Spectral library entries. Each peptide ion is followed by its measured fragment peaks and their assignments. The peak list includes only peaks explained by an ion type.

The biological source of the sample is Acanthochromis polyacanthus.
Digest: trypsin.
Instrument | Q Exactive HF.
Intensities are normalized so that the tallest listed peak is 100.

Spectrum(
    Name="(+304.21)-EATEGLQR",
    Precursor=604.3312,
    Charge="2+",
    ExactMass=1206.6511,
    moz=[101.071,102.056,112.087,158.093,175.119,286.150,434.254,473.285,505.291,774.408,792.399],
    relInt=[9,6,11,10,100,9,41,24,8,25,19],
    ann=["immonium Q","immonium E","immonium R-NH3","y1-NH3","y1","y2-NH3","b1","y4","b2","y7","b5"]
)
Est. probability: 0.98

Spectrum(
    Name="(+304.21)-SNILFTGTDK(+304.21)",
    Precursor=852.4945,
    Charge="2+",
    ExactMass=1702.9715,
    moz=[305.211,392.243,451.316,488.278,489.262,506.287,566.341,591.375,619.370,667.390,704.462,724.411,732.454,825.460,879.528,962.556,972.528,980.566,1037.590,1085.614,1235.664,1253.660],
    relInt=[40,25,100,8,15,60,11,29,65,4,9,15,51,22,30,4,24,9,3,20,3,22],
    ann=["tag ion","b1","y1","b2-H2O","b2-NH3","b2","y2","a3","b3","y3","a4","y4","b4","y5","b5","b6-H2O","y6","b6","b7","y7","b9-H2O","b9"]
)
Est. probability: 0.99